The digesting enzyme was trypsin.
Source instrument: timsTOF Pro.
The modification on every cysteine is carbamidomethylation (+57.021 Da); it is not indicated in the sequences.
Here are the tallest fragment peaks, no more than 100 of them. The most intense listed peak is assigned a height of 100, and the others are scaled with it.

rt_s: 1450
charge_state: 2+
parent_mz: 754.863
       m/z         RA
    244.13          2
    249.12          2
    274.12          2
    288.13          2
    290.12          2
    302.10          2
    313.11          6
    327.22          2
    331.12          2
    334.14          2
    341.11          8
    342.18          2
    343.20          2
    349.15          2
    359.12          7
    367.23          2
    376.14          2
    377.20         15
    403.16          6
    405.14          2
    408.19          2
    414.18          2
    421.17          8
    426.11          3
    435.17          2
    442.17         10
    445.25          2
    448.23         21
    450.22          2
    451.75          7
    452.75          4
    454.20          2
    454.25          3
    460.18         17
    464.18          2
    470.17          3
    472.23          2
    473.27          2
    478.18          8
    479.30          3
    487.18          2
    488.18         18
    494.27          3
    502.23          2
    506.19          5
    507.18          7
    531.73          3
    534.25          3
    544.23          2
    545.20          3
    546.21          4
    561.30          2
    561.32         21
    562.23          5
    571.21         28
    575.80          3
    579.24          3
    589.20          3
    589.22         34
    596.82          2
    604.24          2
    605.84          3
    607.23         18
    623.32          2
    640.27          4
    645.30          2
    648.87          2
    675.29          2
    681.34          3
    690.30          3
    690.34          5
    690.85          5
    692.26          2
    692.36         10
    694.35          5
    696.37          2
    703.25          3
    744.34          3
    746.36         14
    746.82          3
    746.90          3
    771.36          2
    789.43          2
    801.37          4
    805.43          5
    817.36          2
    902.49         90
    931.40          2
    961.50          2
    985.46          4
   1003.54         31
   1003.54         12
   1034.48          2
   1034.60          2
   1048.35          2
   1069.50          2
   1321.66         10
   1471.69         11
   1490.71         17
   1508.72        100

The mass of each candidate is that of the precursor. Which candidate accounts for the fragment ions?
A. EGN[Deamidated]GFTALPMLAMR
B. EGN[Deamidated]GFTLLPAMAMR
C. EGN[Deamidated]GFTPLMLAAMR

C, peptide EGN[Deamidated]GFTPLMLAAMR. Totals of matched b and y ions: 10 for A, 10 for B and 15 for C.

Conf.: 90%
Matched peaks: 249.12 is FT internal, 274.12 is AAM internal, 302.10 is b3, 341.11 is b4-H2O, 342.18 is PLM internal, 359.12 is b4, 377.20 is y3, 448.23 is y4, 451.75 is y8++, 488.18 is b5-H2O, 506.19 is b5, 561.32 is y5, 575.80 is y10++, 579.24 is a6, 589.22 is b6-H2O, 607.23 is b6, 681.34 is y13-H2O++, 690.34 is y13++, 692.36 is y6, 746.36 is precursor-NH3++, 805.43 is y7, 817.36 is b8, 902.49 is y8, 931.40 is b9-NH3, 1003.54 is y9, 1508.72 is precursor